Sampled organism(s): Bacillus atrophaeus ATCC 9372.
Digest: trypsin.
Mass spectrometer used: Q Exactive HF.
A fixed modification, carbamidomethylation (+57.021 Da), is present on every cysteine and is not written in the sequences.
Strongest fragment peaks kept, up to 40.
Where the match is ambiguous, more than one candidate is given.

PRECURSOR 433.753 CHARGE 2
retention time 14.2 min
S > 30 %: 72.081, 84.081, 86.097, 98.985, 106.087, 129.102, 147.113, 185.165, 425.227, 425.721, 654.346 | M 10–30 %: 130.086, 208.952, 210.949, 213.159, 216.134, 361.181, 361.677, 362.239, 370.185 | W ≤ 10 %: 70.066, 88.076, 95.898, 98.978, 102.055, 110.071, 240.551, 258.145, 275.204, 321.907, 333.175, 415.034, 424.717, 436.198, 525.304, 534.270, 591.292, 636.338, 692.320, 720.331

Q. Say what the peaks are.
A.
ion	m/z
a(2)	185.165
imm. L/I	86.097
imm. V	72.081
imm. K-NH3	84.081
y(1)-H2O	129.102
y(1)	147.113
y(5)	654.346
y(1)-NH3	130.086
b(2)	213.159
y(3)	362.239
y(4)	525.304
imm. E	102.055
y(5)-H2O	636.338
y(2)	275.204

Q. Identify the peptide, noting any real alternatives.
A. VIEYSKK [99%]

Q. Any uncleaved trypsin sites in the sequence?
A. Number missed: 1, directly after K6.

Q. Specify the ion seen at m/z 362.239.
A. Ion: y(3). m/z: 362.239. Corresponds to the last 3 residues (SKK), charge 1+.

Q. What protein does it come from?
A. Polyamine aminopropyltransferase (speE, A0ABN3ZF21), residues 112 to 118.